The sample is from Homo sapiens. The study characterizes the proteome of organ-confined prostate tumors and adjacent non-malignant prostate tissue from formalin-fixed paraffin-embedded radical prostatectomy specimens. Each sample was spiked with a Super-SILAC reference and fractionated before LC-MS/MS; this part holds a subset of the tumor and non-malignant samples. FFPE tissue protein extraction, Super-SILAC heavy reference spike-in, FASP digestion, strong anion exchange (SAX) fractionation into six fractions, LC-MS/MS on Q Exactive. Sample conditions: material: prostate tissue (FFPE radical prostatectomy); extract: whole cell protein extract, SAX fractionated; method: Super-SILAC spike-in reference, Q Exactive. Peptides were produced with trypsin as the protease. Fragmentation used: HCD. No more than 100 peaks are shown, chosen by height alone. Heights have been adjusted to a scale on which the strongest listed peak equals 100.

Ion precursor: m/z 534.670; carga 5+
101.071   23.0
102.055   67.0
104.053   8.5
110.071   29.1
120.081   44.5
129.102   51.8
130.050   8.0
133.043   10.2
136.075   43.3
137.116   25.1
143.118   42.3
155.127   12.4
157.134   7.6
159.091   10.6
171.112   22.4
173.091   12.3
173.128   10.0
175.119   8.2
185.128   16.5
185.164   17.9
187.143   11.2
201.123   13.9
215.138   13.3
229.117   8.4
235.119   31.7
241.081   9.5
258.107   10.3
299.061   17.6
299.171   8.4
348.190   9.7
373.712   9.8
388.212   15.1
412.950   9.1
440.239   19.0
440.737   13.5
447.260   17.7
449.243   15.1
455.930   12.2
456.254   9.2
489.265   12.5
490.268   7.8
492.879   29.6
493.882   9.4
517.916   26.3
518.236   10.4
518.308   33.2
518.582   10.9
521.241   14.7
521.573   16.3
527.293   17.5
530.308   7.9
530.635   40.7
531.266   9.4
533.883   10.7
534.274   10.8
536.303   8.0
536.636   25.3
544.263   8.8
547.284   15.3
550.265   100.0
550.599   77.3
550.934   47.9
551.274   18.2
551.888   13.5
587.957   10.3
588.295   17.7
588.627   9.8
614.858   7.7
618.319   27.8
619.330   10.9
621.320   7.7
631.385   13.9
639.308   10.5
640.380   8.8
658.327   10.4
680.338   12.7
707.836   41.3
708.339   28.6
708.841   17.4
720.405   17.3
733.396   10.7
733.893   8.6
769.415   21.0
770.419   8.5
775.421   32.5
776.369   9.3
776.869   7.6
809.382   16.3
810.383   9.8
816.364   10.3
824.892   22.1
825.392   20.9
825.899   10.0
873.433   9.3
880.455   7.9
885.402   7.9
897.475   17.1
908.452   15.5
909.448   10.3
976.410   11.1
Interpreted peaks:
175.119: y1
547.284: y5
618.319: y6
373.712: y7^2+
531.266: y9^2+
639.308: y11^2+
707.836: y12^2+
776.369: y13^2+
517.916: y13^3+
824.892: y14^2+
550.265: y14^3+
587.957: y15^3+
680.338: b5
809.382: b6
908.452: b7
619.330: b10-18^2+
880.455: a7
258.107: int AGE
101.071: imm. Q
102.055: imm. E
110.071: imm. H
120.081: imm. F
159.091: imm. W
550.599: y14^3+ iso1
550.934: y14^3+ iso2
588.295: y15^3+ iso1
588.627: y15^3+ iso2
708.339: y12^2+ iso1
708.841: y12^2+ iso2
776.869: y13^2+ iso1
810.383: b6 iso1
825.392: y14^2+ iso1
825.899: y14^2+ iso2
909.448: b7 iso1
First choice: KFFQEEVIPHHSEWEKAGEVSR (prob. 99%)
Elemental formula: C121H177N33O36; Cleavages seen: 12 of 21; Observed mass: 2668.314 Da; Residues the ladder does not order: K1-E5, S12-E13, W14-E15, G18-S21